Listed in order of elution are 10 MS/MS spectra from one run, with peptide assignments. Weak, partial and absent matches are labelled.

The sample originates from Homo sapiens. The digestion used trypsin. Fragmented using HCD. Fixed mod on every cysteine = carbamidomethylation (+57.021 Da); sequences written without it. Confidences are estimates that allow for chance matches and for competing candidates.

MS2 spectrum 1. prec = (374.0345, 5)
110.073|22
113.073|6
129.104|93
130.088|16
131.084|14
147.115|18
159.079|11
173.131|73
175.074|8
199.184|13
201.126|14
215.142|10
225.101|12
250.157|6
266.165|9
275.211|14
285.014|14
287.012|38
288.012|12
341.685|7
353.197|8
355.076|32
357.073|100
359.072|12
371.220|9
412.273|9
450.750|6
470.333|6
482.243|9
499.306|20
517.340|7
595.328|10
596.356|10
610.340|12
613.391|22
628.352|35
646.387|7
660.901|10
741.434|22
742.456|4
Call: ASLKIRSQKLIESHKK
Assignment confidence: 0.90
Elemental formula: C82H148N26O23; Monoisotopic mass: 1865.1211 Da; Precursor error: +8.0 ppm; Cleavages seen: 7 of 15; Organism: Homo sapiens; Neutral mass: 1865.136 Da
Ions assigned: 110.073 [H immonium] | 129.104 [y1-H2O] | 130.088 [y1-NH3] | 131.084 [a2] | 147.115 [y1] | 159.079 [b2] | 250.157 [y4++] | 275.211 [y2] | 353.197 [int SHK] | 371.220 [y6++] | 412.273 [y3] | 482.243 [int ESHK] | 499.306 [y4] | 610.340 [y5-H2O] | 628.352 [y5] | 741.434 [y6]

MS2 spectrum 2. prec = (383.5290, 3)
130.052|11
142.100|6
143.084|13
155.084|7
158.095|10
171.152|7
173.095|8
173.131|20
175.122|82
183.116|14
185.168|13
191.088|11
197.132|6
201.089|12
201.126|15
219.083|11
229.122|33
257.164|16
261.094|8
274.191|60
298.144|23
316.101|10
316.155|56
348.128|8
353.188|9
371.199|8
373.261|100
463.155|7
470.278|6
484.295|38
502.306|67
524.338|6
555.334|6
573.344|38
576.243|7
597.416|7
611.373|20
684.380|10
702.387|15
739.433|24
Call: LDSMEAEVVR
Assignment confidence: 0.99
Elemental formula: C47H81N13O18S; Monoisotopic mass: 1147.5543 Da; Precursor error: +9.4 ppm; Cleavages seen: 8 of 9; Organism: Homo sapiens; Neutral mass: 1147.565 Da
Ions assigned: 158.095 [y1-NH3] | 173.095 [int EA-CO] | 175.122 [y1] | 191.088 [int SM-CO] | 201.089 [int EA] | 201.126 [a2] | 219.083 [int SM] | 229.122 [b2] | 257.164 [y2-NH3] | 261.094 [int ME] | 274.191 [y2] | 298.144 [b3-H2O] | 316.155 [b3] | 348.128 [int SME] | 373.261 [y3] | 463.155 [int DSME] | 484.295 [y4-H2O] | 502.306 [y4] | 555.334 [y5-H2O] | 573.344 [y5] | 576.243 [b5] | 684.380 [y6-H2O] | 702.387 [y6]

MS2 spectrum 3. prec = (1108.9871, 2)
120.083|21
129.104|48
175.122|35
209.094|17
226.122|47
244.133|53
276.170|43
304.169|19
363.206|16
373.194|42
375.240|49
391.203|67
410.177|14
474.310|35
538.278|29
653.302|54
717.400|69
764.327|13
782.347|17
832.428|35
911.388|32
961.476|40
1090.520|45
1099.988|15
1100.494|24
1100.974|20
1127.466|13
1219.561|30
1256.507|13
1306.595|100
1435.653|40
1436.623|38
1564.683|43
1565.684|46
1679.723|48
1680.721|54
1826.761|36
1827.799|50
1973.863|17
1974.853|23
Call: DKFFDEESEEEDNEVVTR
Assignment confidence: 0.99
Elemental formula: C93H137N23O40; Monoisotopic mass: 2215.9393 Da; Precursor error: +9.2 ppm; Cleavages seen: 15 of 17; Organism: Homo sapiens; Neutral mass: 2215.960 Da
Ions assigned: 120.083 [F immonium] | 175.122 [y1] | 226.122 [b2-H2O] | 244.133 [b2] | 276.170 [y2] | 363.206 [a3] | 373.194 [b3-H2O] | 375.240 [y3] | 391.203 [b3] | 410.177 [int FFD] | 474.310 [y4] | 538.278 [b4] | 653.302 [b5] | 717.400 [y6] | 782.347 [b6] | 832.428 [y7] | 911.388 [b7] | 961.476 [y8] | 1090.520 [y9] | 1099.988 [prec-H2O++] | 1100.494 [prec-H2O++ iso1] | 1127.466 [b9] | 1219.561 [y10] | 1256.507 [b10] | 1306.595 [y11] | 1564.683 [y13] | 1565.684 [y13 iso1] | 1679.723 [y14] | 1680.721 [y14 iso1] | 1973.863 [y16] | 1974.853 [y16 iso1]

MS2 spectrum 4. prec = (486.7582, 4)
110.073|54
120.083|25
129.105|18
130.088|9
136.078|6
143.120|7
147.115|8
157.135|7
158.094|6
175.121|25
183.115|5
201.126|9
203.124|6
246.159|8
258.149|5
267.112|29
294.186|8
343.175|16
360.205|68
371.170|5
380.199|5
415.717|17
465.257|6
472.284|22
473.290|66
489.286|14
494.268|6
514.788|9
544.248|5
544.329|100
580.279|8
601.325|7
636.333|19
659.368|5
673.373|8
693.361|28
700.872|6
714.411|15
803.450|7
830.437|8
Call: HELEALHVVN[+0.9840]QEALNAR
Assignment confidence: 0.60
Other candidates: HELEALHVVNQ[+0.9840]EALNAR 0.35
These differ only in where the modification sits.
Organism: Homo sapiens; Neutral mass: 1943.004 Da
Ions assigned, assuming the first: 110.073 [H immonium] | 158.094 [y1-NH3] | 175.121 [y1] | 246.159 [y2] | 267.112 [b2] | 343.175 [y3-NH3] | 360.205 [y3] | 380.199 [b3] | 415.717 [b7++] | 465.257 [b8++] | 473.290 [y4] | 514.788 [b9++] | 544.329 [y5] | 580.279 [b5] | 636.333 [b11++] | 673.373 [y6] | 693.361 [b6]

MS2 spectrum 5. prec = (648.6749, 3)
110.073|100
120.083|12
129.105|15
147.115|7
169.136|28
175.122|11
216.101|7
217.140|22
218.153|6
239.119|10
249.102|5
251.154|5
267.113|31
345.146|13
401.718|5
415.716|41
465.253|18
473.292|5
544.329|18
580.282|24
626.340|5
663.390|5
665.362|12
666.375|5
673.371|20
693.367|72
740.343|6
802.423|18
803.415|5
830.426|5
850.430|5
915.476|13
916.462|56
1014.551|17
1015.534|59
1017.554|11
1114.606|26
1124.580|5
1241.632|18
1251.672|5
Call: HELEALHVVNQ[+0.9840]EALNAR
Assignment confidence: 0.95
Other candidates: HELEALHVVN[+0.9840]QEALNAR 0.05
These differ only in where the modification sits.
Elemental formula: C83H134N26O28; Monoisotopic mass: 1942.9861 Da; Precursor error: +8.6 ppm; Cleavages seen: 11 of 16; Organism: Homo sapiens; Neutral mass: 1943.003 Da
Ions assigned, assuming the first: 110.073 [H immonium] | 175.122 [y1] | 239.119 [a2] | 249.102 [b2-H2O] | 251.154 [int LH] | 267.113 [b2] | 415.716 [b7++] | 465.253 [b8++] | 473.292 [y4] | 544.329 [y5] | 580.282 [b5] | 626.340 [y11++] | 673.371 [y6] | 693.367 [b6] | 802.423 [y7] | 830.426 [b7] | 916.462 [y8] | 1015.534 [y9] | 1114.606 [y10] | 1251.672 [y11]

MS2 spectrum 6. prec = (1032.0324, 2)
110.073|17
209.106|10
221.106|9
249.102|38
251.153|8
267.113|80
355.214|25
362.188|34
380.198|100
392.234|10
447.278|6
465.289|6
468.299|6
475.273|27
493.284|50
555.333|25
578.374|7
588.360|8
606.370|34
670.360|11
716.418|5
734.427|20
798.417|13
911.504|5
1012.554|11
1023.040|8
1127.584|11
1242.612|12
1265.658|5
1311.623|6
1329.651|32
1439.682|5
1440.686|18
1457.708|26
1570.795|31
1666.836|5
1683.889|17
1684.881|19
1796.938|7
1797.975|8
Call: EHLLLQSDDTIQDSLHAK
Assignment confidence: 0.99
Elemental formula: C88H143N25O32; Monoisotopic mass: 2062.0331 Da; Precursor error: +8.3 ppm; Cleavages seen: 14 of 17; Organism: Homo sapiens; Neutral mass: 2062.050 Da
Ions assigned: 110.073 [H immonium] | 209.106 [int HA] | 249.102 [b2-H2O] | 251.153 [int HL] | 267.113 [b2] | 355.214 [y3] | 362.188 [b3-H2O] | 380.198 [b3] | 465.289 [a4] | 468.299 [y4] | 475.273 [b4-H2O] | 493.284 [b4] | 555.333 [y5] | 578.374 [a5] | 588.360 [b5-H2O] | 606.370 [b5] | 670.360 [y6] | 716.418 [b6-H2O] | 734.427 [b6] | 798.417 [y7] | 911.504 [y8] | 1012.554 [y9] | 1023.040 [prec-H2O++] | 1127.584 [y10] | 1242.612 [y11] | 1265.658 [b11] | 1311.623 [y12-H2O] | 1329.651 [y12] | 1439.682 [y13-H2O] | 1440.686 [y13-NH3] | 1457.708 [y13] | 1570.795 [y14] | 1666.836 [y15-NH3] | 1683.889 [y15] | 1684.881 [y15 iso1]

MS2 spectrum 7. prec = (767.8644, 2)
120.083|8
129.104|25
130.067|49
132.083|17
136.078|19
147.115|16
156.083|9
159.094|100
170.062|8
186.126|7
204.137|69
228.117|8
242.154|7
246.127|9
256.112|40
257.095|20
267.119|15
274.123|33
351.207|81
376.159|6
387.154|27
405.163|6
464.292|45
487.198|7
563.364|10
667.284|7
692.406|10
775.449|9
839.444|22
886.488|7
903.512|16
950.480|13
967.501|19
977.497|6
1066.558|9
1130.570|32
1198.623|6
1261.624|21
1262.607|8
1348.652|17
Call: WSMYQM[+15.9949]EVIFGK
Assignment confidence: 0.99
Elemental formula: C71H103N15O19S2; Monoisotopic mass: 1533.6996 Da; Precursor error: +9.5 ppm; Cleavages seen: 11 of 11; Organism: Homo sapiens; Neutral mass: 1533.714 Da
Ions assigned: 120.083 [F immonium] | 129.104 [y1-H2O] | 136.078 [Y immonium] | 147.115 [y1] | 159.094 [W immonium] | 186.126 [y2-H2O] | 204.137 [y2] | 246.127 [a2] | 256.112 [b2-H2O] | 274.123 [b2] | 351.207 [y3] | 376.159 [int M[+15.9949]EV] | 387.154 [b3-H2O] | 405.163 [b3] | 464.292 [y4] | 563.364 [y5] | 692.406 [y6] | 775.449 [y7-CH4SO] | 839.444 [y7] | 903.512 [y8-CH4SO] | 950.480 [y8-NH3] | 967.501 [y8] | 1130.570 [y9] | 1261.624 [y10] | 1348.652 [y11]

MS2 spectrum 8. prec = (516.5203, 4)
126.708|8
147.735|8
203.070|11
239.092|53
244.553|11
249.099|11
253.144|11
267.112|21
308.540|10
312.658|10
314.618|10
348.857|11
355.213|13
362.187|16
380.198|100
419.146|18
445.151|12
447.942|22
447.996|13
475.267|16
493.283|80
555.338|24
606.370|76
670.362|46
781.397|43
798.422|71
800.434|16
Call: EHLLLQSDDTIQDSLHAK
Assignment confidence: 0.90
Elemental formula: C88H143N25O32; Monoisotopic mass: 2062.0331 Da; Precursor error: +9.2 ppm; Cleavages seen: 7 of 17; Organism: Homo sapiens; Neutral mass: 2062.052 Da
Ions assigned: 203.070 [int SD] | 249.099 [b2-H2O] | 267.112 [b2] | 355.213 [y3] | 362.187 [b3-H2O] | 380.198 [b3] | 419.146 [int SDDT] | 493.283 [b4] | 606.370 [b5] | 670.362 [y6] | 781.397 [y7-NH3] | 798.422 [y7]

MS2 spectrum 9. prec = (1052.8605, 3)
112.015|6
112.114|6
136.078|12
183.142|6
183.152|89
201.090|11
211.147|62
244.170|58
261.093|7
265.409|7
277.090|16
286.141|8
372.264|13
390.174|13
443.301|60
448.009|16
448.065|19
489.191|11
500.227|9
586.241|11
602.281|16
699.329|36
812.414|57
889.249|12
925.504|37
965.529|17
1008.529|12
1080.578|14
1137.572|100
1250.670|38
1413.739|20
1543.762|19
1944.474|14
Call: LPPMMEIITAEQLM[+15.9949]EYLGDYMLDAKPK
Assignment confidence: 0.90
Elemental formula: C141H226N30O43S4; Monoisotopic mass: 3155.5303 Da; Precursor error: +9.3 ppm; Cleavages seen: 11 of 26; Organism: Homo sapiens; Neutral mass: 3155.560 Da
Ions assigned: 136.078 [Y immonium] | 183.152 [a2] | 201.090 [int AE] | 211.147 [b2] | 244.170 [y2] | 261.093 [int ME] | 277.090 [int M[+15.9949]E] | 286.141 [int LGD] | 372.264 [y3] | 390.174 [int LM[+15.9949]E] | 443.301 [y4] | 489.191 [int PMME] | 586.241 [int PPMME] | 699.329 [b6] | 812.414 [b7] | 925.504 [b8] | 965.529 [y8] | 1008.529 [b9-H2O] | 1137.572 [y10] | 1250.670 [y11] | 1413.739 [y12]

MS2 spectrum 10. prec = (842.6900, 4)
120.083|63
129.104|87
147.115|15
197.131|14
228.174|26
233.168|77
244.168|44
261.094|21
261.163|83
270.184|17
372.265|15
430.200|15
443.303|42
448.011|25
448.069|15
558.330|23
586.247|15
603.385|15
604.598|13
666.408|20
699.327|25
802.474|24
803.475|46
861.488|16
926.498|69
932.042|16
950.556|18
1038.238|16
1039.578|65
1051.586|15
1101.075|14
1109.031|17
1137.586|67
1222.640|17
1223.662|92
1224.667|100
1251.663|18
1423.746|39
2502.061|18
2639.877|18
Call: VKLPPMMEIITAEQLMEYLGDYMLDAKPK
Assignment confidence: 0.90
Elemental formula: C152H247N33O44S4; Monoisotopic mass: 3366.6988 Da; Precursor error: +9.5 ppm; Cleavages seen: 9 of 28; Organism: Homo sapiens; Neutral mass: 3366.731 Da
Ions assigned: 129.104 [y1-H2O] | 147.115 [y1] | 228.174 [b2] | 244.168 [y2] | 372.265 [y3] | 430.200 [int TAEQ] | 443.303 [y4] | 558.330 [y5] | 586.247 [int PPMME] | 666.408 [b6] | 699.327 [int PPMMEI] | 926.498 [b8] | 1039.578 [b9]